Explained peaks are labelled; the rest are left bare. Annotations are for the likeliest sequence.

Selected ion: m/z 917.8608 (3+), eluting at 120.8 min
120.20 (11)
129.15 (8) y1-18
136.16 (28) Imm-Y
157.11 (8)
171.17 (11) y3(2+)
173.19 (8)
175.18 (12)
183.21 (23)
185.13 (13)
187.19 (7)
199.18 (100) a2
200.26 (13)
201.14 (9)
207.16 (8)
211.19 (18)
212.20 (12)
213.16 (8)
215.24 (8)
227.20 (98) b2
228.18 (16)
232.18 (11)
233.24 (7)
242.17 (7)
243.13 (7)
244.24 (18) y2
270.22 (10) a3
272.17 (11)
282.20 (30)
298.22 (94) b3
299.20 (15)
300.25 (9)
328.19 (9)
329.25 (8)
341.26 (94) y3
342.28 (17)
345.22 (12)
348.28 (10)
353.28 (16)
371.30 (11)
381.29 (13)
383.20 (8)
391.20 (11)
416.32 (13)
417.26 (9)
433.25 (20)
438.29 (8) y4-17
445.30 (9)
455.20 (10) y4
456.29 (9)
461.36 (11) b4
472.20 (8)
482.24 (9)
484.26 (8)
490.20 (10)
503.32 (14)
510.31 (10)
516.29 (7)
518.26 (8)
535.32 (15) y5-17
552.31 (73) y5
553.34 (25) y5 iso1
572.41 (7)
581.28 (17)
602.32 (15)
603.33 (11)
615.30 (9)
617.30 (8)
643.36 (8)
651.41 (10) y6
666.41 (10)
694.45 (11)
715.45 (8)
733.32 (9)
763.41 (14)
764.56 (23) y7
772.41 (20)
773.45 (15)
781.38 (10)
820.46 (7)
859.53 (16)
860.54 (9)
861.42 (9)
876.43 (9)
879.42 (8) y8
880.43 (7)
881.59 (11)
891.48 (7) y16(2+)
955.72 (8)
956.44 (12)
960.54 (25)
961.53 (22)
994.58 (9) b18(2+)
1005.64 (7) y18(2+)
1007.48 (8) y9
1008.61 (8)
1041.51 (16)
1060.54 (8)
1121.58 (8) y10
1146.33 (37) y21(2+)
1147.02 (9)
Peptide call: LIAYPIAVEALSLIYNKDLVPNPPK
How sure: 99%
Modified residues: none; Elemental formula: C131H211N29O35; Precursor mass error: -0.6 ppm; Bond coverage: 14 of 24; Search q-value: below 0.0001; Neutral mass: 2750.561 Da; Order not shown by the fragments: P5-A7, V8-E9, A10-Y15, P24-K25

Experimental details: Organism of origin: Salmonella phage SPN3US. Sample conditions: material: cells; medium: M9CA medium with glucose. Digest: trypsin. These spectra were measured on Orbitrap Fusion Lumos. Expect fragment mass errors of up to 0.5 m/z.